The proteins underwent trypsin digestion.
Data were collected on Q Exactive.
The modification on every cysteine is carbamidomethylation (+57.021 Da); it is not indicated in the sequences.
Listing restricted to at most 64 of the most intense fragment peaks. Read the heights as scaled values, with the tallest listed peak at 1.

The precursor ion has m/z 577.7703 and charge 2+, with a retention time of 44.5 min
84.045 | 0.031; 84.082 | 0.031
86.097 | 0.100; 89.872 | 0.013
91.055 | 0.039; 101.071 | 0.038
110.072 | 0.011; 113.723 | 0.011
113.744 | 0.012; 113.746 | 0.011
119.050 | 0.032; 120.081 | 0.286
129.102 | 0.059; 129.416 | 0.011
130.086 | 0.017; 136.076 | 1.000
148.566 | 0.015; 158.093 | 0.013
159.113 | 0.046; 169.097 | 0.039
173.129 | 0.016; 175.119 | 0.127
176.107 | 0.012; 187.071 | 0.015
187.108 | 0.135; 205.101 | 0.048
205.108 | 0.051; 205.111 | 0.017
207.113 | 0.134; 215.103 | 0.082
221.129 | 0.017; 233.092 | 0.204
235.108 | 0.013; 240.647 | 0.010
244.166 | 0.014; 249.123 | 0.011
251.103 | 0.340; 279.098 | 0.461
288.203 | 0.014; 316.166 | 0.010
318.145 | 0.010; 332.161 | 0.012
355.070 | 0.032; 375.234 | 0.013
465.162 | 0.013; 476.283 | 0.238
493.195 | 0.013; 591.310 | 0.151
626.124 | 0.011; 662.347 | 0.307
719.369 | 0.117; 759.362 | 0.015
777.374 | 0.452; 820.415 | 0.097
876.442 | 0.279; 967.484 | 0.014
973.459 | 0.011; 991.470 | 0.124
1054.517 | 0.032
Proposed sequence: YDVDADTSIR
Conf.: 0.99
Elemental formula: C48H75N13O20
Calculated mass: 1153.5251 Da
Error: +0.8 ppm
Backbone bonds with an ion: 9 of 9
Residues whose order the peaks leave open: none
Fragment annotation: y1 (175.119), y2 (288.203), y3 (375.234), y4 (476.283), y5 (591.310), y6 (662.347), y7 (777.374), y8 (876.442), y9 (991.470), b2 (279.098), b4 (493.195), y1-NH3 (158.093), y7-H2O (759.362), y9-H2O (973.459), a2 (251.103), internal DA (187.071), internal DV (215.103), immonium L/I (86.097), immonium Y (136.076)
Looks chimeric with: VSFTGSTEVAR (2+, m/z 577.30): b2 (187.108), y7 (719.369), y8 (820.415), y9 (967.484), y10 (1054.517)